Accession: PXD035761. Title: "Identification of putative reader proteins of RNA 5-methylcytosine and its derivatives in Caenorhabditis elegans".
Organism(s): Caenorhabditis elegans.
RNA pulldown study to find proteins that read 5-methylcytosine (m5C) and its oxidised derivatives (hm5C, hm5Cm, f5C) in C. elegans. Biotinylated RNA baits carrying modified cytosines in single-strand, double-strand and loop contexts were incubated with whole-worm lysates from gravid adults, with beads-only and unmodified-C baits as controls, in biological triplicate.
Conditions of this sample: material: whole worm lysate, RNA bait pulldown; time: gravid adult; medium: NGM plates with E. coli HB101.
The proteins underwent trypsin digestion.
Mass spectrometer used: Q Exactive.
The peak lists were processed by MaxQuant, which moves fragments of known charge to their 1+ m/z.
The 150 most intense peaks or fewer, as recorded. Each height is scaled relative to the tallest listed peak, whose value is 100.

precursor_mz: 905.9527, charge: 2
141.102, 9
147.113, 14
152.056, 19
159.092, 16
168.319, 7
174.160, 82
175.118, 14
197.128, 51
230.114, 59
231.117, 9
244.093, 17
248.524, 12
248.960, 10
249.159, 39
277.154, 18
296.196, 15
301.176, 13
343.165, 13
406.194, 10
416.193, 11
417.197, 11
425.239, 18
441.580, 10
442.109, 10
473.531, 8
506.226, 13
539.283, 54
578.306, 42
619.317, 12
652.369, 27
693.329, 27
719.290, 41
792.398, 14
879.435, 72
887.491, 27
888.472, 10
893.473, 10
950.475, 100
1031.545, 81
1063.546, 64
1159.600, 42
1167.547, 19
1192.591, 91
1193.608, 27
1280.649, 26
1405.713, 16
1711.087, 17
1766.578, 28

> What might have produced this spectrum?
- LYENVEIASVDAFQGR (firm, 99%)

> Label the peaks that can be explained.
175.118 y1+, 249.159 a2+, 277.154 b2+, 406.194 b3+, 506.226 internal YENV, 578.306 y5+, 619.317 b5+, 693.329 y6+, 792.398 y7+, 879.435 y8+, 950.475 y9+, 1063.546 y10+, 1192.591 y11+, 1405.713 y13+

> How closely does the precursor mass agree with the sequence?
The calculated m/z comes out at 905.9521, for an error of +0.6 ppm.

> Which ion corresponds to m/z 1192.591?
The ion at m/z 1192.591 is y11+, corresponding to the last 11 residues (EIASVDAFQGR), charge 1+.